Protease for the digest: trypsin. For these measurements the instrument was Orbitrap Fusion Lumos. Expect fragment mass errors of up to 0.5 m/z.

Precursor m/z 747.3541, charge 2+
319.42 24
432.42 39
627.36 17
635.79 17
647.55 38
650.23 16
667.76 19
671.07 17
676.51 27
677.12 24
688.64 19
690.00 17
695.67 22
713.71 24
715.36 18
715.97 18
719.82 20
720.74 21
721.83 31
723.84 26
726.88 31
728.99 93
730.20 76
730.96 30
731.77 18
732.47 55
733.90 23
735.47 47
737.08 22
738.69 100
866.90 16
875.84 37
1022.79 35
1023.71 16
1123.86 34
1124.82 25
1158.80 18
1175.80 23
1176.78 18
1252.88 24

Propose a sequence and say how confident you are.
AAVETM(ox)NNSQLGSR (0.99)

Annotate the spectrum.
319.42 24 y(3)
432.42 39 y(4)
627.36 17 ?
635.79 17 ?
647.55 38 y(6)
650.23 16 ?
667.76 19 y(12)-H2O++
671.07 17 ?
676.51 27 y(12)++
677.12 24 ?
688.64 19 ?
690.00 17 ?
695.67 22 ?
713.71 24 ?
715.36 18 ?
715.97 18 ?
719.82 20 ?
720.74 21 ?
721.83 31 ?
723.84 26 ?
726.88 31 ?
728.99 93 ?
730.20 76 ?
730.96 30 ?
731.77 18 ?
732.47 55 ?
733.90 23 ?
735.47 47 ?
737.08 22 ?
738.69 100 p-H2O++
866.90 16 ?
875.84 37 y(8)
1022.79 35 y(9)
1023.71 16 y(9) iso1
1123.86 34 y(10)
1124.82 25 y(10) iso1
1158.80 18 b(11)-NH3
1175.80 23 b(11)
1176.78 18 b(11) iso1
1252.88 24 y(11)

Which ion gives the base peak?
That peak, m/z 738.69, is p-H2O++: the whole peptide after loss of water.

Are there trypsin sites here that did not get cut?
There are none.